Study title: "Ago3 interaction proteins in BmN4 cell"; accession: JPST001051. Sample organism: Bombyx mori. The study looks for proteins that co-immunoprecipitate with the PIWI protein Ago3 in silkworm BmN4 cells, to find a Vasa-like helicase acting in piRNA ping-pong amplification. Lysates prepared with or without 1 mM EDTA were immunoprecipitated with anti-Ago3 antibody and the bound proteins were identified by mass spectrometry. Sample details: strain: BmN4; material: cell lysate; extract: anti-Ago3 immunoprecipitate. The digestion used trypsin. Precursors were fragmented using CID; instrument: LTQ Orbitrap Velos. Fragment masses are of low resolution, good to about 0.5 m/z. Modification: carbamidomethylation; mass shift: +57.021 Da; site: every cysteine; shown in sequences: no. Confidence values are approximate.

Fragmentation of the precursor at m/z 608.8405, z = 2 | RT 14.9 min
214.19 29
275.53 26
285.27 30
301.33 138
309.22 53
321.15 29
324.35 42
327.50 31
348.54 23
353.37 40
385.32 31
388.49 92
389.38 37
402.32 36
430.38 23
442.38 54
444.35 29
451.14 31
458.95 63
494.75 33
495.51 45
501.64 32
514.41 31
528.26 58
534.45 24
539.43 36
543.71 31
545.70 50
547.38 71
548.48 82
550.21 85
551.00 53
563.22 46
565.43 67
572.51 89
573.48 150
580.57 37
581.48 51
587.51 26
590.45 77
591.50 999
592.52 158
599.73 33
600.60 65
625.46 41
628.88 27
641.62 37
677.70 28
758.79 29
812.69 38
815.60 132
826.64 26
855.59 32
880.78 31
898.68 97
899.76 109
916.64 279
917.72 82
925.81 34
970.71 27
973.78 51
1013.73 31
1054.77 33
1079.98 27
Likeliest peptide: WNTGSVALLQK
Conf.: almost certain, 99%
Mods: none
Chemical formula: C55H89N15O16
Calculated mass: 1215.6612 Da
Precursor error: +4.3 ppm
Explained intensity: 28%
Cleavages seen: 5 of 10
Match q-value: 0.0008
Observed mass: 1215.666 Da
Residues the ladder does not order: W1-N2, G4-V6, L9-K11
Peak annotations:
m/z 301.33: b2+
m/z 385.32: b3-NH3+
m/z 388.49: y3+
m/z 402.32: b3+
m/z 442.38: b4-NH3+
m/z 501.64: y4+
m/z 528.26: b5-H2O+
m/z 572.51: y5+
m/z 815.60: y8+
m/z 898.68: y9-H2O+
m/z 899.76: y9-NH3+
m/z 916.64: y9+
m/z 917.72: y9+ isotope
m/z 1013.73: y10-NH3+